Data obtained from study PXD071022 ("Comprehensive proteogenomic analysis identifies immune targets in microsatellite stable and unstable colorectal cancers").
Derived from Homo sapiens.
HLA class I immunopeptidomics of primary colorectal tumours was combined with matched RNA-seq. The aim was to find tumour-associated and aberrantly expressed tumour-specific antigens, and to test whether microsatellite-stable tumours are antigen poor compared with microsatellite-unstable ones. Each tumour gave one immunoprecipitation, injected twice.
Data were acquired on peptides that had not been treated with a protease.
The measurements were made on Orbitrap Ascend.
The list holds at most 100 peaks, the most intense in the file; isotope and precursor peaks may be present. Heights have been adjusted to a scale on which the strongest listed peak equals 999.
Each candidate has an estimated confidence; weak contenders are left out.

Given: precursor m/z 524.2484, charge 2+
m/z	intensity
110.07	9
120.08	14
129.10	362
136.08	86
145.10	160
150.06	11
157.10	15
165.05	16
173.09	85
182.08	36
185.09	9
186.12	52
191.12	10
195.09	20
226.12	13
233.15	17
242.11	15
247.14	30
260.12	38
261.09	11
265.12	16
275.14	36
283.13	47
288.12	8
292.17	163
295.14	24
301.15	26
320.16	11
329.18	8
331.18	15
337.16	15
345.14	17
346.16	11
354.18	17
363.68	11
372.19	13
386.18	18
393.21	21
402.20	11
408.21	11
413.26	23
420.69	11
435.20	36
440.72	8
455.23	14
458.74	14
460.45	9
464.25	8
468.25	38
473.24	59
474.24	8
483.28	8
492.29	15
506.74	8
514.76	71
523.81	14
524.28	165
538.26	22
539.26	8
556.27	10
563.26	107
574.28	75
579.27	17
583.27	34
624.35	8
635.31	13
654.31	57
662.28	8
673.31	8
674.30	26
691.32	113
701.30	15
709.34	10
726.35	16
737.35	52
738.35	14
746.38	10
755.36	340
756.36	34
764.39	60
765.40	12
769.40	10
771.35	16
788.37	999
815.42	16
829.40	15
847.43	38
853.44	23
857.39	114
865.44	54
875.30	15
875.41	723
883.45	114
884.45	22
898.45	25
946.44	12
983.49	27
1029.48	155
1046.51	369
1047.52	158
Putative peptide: TASPQQREM [0.99]
Modified residues: none
Molecular formula: C41H70N14O16S
Error: +0.7 ppm
Bonds covered: 8 of 8
Protein match: CCR4-NOT transcription complex subunit 1 (CNOT1, A5YKK6)
Protein positions: 1479-1487
Measured neutral mass: 1046.482 Da
Interpreted peaks: 150.06 (y1 +M), 435.20 (y3 +RE), 563.26 (y4 +Q), 691.32 (y5 +Q), 346.16 (y5^2), 788.37 (y6 +P), 875.41 (y7 +S), 946.44 (y8 +A), 173.09 (b2 +TA), 260.12 (b3 +S), 769.40 (b7), 261.09 (y2-H2O), 673.31 (y5-H2O), 674.30 (y5-NH3), 337.16 (y5-H2O^2), 771.35 (y6-NH3), 386.18 (y6-NH3^2), 857.39 (y7-H2O), 242.11 (b3-H2O), 440.72 (b8-H2O^2), 145.10 (a2), 157.10 (internal SP-CO), 185.09 (internal SP), 226.12 (internal PQ), 354.18 (internal PQQ)
Likely also present: YKTADGKTY, 2+, precursor 523.76. Ions: 182.08 (y1), 292.17 (b2), 393.21 (b3), 464.25 (b4), 468.25 (y4), 583.27 (y5), 654.31 (y6), 755.36 (y7), 764.39 (b7), 883.45 (y8)